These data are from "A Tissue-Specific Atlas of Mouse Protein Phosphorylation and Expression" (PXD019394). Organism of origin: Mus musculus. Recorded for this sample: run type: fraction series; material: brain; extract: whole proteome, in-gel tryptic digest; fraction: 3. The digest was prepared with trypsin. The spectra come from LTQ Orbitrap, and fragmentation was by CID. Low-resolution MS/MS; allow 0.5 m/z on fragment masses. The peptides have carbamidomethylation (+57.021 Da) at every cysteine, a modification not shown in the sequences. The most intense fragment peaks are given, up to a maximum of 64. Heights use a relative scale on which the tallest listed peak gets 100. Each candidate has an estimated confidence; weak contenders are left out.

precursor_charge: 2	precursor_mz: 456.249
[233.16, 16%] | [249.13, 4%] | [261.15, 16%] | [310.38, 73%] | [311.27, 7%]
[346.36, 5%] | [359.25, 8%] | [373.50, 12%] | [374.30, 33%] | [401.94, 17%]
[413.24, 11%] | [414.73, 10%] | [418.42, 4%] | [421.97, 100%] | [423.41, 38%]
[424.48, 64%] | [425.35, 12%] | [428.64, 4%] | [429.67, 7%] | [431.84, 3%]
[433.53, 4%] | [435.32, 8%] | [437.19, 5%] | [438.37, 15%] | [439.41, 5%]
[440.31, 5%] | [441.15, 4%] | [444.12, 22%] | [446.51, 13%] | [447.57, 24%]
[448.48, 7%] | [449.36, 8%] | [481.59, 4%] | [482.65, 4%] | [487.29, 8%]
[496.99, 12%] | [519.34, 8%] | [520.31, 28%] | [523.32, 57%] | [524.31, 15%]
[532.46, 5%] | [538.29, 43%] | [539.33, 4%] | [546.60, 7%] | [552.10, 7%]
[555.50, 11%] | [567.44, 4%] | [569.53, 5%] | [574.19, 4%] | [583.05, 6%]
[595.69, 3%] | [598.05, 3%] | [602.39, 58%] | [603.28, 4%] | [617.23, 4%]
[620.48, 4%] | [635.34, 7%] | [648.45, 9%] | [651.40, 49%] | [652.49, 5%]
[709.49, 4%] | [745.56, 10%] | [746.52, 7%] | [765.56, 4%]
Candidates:
1) M[+15.9949]LLIDYK, probability 0.98
Bonds covered: 5 of 6
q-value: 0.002
Measured neutral mass: 910.483 Da
Fragment matches: {"310.38": "y(2)", "538.29": "y(4)", "651.40": "y(5)", "261.15": "b(2)", "374.30": "b(3)", "487.29": "b(4)", "602.39": "b(5)", "765.56": "b(6)", "520.31": "y(4)-H2O", "233.16": "a(2)", "346.36": "a(3)", "447.57": "precursor-H2O++", "539.33": "y(4) isotope", "603.28": "b(5) isotope", "652.49": "y(5) isotope"}